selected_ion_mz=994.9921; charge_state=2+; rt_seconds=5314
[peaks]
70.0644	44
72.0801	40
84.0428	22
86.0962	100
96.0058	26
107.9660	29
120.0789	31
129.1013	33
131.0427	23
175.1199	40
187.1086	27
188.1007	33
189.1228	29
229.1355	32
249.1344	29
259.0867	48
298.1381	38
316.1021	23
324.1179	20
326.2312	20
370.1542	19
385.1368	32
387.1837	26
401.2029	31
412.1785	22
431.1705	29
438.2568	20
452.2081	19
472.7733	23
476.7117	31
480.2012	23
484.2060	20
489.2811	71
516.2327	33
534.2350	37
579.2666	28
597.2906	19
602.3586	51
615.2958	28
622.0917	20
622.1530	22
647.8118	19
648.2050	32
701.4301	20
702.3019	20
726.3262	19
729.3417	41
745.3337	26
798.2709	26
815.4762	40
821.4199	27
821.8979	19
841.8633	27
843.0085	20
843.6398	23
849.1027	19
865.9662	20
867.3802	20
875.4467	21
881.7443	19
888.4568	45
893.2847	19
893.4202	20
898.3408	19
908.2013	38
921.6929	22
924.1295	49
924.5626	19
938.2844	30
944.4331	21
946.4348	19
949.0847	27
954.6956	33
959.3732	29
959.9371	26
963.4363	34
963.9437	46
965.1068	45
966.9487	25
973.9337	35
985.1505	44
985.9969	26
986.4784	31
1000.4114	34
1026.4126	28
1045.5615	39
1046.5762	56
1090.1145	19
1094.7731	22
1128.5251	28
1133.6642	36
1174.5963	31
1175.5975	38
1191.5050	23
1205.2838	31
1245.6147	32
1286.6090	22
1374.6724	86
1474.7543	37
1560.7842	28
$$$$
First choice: EEGLSVEAETENVLSNIR
Confidence: 0.99
Molecular formula: C82H137N23O34 | Calculated mass: 1987.9698 Da | Explained intensity: 26% | Cleavages seen: 11 of 17 | Organism: Haloferax mediterranei | Precursor neutral mass: 1987.970 Da
Fragment annotation:
m/z 72.08: Imm-V
m/z 86.10: Imm-L/I
m/z 175.12: y(1)
m/z 489.28: y(4)
m/z 516.23: b(5)
m/z 597.29: b(6)-H2O
m/z 602.36: y(5)
m/z 615.30: b(6)
m/z 701.43: y(6)
m/z 726.33: b(7)-H2O
m/z 815.48: y(7)
m/z 865.97: y(16)²⁺
m/z 944.43: b(9)
m/z 986.00: precursor-H2O²⁺
m/z 986.48: precursor-NH3²⁺
m/z 1045.56: y(9)
m/z 1174.60: y(10)
m/z 1175.60: y(10) iso1
m/z 1374.67: y(12)
m/z 1560.78: y(14)

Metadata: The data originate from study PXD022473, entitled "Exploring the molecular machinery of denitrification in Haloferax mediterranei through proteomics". The sample comes from Haloferax mediterranei ATCC 33500. Digestion protease: trypsin. The experiment used CID for fragmentation.